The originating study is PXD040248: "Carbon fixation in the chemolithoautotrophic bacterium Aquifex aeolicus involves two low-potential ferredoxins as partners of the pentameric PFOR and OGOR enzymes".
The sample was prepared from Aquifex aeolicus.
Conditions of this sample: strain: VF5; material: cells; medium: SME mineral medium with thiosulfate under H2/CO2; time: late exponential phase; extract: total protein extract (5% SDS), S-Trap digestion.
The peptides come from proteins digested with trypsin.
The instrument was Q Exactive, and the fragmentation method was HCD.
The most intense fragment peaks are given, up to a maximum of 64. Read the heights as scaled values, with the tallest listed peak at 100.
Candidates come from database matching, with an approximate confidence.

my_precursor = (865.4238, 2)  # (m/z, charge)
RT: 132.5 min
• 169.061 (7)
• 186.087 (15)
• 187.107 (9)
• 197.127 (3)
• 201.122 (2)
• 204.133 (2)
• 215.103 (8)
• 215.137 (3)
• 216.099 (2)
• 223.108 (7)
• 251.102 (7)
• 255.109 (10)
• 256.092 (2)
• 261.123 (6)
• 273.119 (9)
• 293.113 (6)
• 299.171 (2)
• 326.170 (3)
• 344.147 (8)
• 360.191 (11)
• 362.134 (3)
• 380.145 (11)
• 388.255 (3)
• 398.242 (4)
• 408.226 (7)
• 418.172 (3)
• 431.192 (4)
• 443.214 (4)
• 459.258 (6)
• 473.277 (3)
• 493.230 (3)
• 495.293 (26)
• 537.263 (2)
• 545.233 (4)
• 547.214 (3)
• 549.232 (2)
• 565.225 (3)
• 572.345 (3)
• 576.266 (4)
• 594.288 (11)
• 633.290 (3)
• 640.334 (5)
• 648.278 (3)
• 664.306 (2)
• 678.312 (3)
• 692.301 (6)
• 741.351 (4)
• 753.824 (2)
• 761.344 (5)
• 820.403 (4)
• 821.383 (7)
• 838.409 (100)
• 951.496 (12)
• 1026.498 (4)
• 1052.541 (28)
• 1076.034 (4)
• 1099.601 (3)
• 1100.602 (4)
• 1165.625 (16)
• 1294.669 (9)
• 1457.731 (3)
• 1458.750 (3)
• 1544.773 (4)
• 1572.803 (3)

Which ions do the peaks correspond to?
y3 +NFK = 408.226, y4 +E = 537.263, y5 +G = 594.288, y6 +F = 741.351, y7 +P = 838.409, y8 +I = 951.496, y9 +T = 1052.541, y10 +I = 1165.625, y11 +E = 1294.669, y12 +Y = 1457.731, y13 +S = 1544.773, b2 +GQ = 186.087, b3 +S = 273.119, b5 +YE = 565.225, b6 +I = 678.312, y7-H2O = 820.403, y7-NH3 = 821.383, b2-NH3 = 169.061, b3-H2O = 255.109, b3-NH3 = 256.092, b4-H2O = 418.172, b5-H2O = 547.214, b7-H2O = 761.344, internal IT-H2O = 197.127, internal IT = 215.137, internal QS = 216.099, internal SY-CO = 223.108, internal SY = 251.102, internal YE = 293.113, internal SYE-H2O = 362.134, internal SYE = 380.145, internal PFGE = 431.192, internal TIPF = 459.258, internal SYEI = 493.230, internal PFGEN = 545.233, internal PFGENF = 692.301

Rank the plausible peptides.
GQSYEITIPFGENFK
Conf.: confident
Probable co-eluting peptide: DVEVVGGVEHPDC[Carbamidomethyl]VPSIDLGEALGK/3 at m/z 864.43, with y2 = 204.133, b2 = 215.103, b3 = 344.147, y4 = 388.255, b4 = 443.214, y11 = 1099.601